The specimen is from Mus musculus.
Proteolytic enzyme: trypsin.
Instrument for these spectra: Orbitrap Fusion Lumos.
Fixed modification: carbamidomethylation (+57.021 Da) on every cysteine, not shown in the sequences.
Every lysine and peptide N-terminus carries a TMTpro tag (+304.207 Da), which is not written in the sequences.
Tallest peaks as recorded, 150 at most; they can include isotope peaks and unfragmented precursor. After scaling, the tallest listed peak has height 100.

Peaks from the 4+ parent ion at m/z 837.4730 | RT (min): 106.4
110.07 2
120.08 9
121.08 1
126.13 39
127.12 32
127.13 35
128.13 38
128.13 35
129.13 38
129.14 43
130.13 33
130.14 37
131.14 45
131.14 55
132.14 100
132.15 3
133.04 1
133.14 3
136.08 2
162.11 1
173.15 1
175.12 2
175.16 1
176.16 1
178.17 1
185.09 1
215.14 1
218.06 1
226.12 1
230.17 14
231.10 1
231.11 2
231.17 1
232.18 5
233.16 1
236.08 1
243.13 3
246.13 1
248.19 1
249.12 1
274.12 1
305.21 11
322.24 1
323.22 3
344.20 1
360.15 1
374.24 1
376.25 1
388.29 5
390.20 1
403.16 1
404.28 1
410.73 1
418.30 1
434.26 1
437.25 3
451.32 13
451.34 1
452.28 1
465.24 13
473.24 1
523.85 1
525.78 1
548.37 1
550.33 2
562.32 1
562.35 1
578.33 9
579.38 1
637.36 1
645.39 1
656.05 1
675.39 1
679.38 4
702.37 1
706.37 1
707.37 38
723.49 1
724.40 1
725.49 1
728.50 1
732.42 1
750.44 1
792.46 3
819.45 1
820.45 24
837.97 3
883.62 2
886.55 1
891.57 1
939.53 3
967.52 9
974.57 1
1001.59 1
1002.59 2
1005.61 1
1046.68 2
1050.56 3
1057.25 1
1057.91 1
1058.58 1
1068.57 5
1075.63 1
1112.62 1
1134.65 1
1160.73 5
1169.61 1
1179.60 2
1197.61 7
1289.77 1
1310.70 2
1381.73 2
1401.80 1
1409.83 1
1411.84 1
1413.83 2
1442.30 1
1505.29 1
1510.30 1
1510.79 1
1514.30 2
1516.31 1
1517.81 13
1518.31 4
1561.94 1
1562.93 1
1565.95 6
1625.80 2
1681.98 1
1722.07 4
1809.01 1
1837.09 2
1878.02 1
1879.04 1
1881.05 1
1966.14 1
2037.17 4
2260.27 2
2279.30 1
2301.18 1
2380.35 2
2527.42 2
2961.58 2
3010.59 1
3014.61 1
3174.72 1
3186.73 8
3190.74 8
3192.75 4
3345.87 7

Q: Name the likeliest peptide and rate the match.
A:
1. CLELFTELAEDKENYKK | 0.99

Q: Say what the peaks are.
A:
F immonium	120.08
F immonium 13C	121.08
tag reporter	126.13
tag reporter	127.12
tag reporter	127.13
tag reporter	128.13
tag reporter	128.13
tag reporter	129.13
tag reporter	129.14
tag reporter	130.13
tag reporter	130.14
tag reporter	131.14
tag reporter	131.14
tag reporter	132.14
tag reporter	132.15
C(cam) immonium	133.04
tag reporter	133.14
Y immonium	136.08
internal LE-CO	215.14
internal TE	231.10
internal FT-H2O	231.11
internal LE	243.13
internal FT	249.12
cleaved tag	305.21
a1	437.25
y1	451.32
b1	465.24
y3^2	523.85
a2	550.33
internal KE	562.35
b2	578.33
y5^2	645.39
y8^3	656.05
a3	679.38
b3	707.37
a4	792.46
b4	820.45
y2	883.62
a5	939.53
b5	967.52
y8-H2O^2	974.57
y3	1046.68
b6-H2O	1050.56
b6	1068.57
y10^2	1075.63
y4	1160.73
a7	1169.61
b7-H2O	1179.60
b7	1197.61
y5	1289.77
b8	1310.70
b9	1381.73
b11	1625.80
y6	1722.07
y7	1837.09
y8	1966.14
y9	2037.17
y11	2279.30
b14	2301.18
y12	2380.35
y13	2527.42

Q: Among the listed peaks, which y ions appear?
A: y1, y2, y3, y4, y5, y6, y7, y8, y9, y10, y11, y12 and y13.

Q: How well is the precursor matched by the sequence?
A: The calculated value is m/z 837.4732, and the resulting error is -0.2 ppm.

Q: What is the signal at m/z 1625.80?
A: Ion b11 is the peak at m/z 1625.80: the first 11 residues (CLELFTELAED), charge 1+.